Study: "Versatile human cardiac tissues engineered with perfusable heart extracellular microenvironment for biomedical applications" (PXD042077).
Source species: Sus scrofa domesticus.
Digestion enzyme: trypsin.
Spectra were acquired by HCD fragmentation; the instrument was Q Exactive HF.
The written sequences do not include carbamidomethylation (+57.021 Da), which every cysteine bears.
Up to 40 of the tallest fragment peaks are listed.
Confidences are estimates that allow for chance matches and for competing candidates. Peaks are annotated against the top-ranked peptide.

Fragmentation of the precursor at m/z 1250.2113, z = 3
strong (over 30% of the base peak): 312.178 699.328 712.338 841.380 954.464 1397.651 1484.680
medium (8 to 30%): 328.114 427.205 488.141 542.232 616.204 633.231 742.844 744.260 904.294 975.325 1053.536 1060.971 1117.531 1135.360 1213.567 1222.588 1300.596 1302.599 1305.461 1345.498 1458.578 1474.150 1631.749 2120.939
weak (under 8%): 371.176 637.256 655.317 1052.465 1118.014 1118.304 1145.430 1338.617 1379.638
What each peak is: 312.18 = y2 | 427.21 = y3 | 542.23 = y4 | 655.32 = y5 | 712.34 = y6 | 841.38 = y7 | 954.46 = y8 | 1053.54 = y9 | 1213.57 = y10 | 1300.60 = y11 | 1397.65 = y12 | 699.33 = y12^2 | 1484.68 = y13 | 742.84 = y13^2 | 1631.75 = y14 | 2120.94 = y19 | 1060.97 = y19^2 | 1222.59 = y22^2 | 1302.60 = y23^2 | 1145.43 = b10 | 1305.46 = b11 | 1379.64 = y12-H2O | 1052.47 = y19-NH3^2 | 328.11 = internal PDD | 371.18 = internal CPL | 488.14 = internal PDDC | 616.20 = internal PDDCQ | 744.26 = internal PDDCQQ
Match: GLPDDCQQCACPLISSSNNFSPSCVLEGLDDHR, almost certain, 99%
Modified residues: only the fixed ones
Formula: C152H238N46O57S4
Theoretical neutral mass: 3747.6022 Da
Precursor mass error: +2.6 ppm
Explained intensity: 84%
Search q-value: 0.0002
Observed mass: 3747.612 Da
Residues whose order the peaks leave open: G1-A10, P12-I14, S15-N19, H32-R33